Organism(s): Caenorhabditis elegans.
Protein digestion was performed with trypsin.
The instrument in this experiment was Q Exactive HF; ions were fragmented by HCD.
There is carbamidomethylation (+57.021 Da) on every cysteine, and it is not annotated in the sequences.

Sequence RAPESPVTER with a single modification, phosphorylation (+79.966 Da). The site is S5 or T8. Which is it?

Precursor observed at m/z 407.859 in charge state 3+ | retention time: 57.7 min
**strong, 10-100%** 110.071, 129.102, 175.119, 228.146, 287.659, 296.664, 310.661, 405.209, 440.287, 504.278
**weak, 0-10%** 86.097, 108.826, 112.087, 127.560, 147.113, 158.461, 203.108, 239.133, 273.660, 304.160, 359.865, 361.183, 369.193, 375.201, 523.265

The site turns out to be S5: RAPES(+79.97)PVTER. The ions y3++ at 203.108, y3 at 405.209 and y4 at 504.278 fit S5 and not T8.

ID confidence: 0.99
Annotated peaks: 175.119 (y1), 304.160 (y2), 405.209 (y3), 203.108 (y3++), 504.278 (y4), 228.146 (b2), 523.265 (b5-H3PO4), 310.661 (b6-H3PO4++), 375.201 (precursor-H3PO4+++), 112.087 (Imm-R-NH3)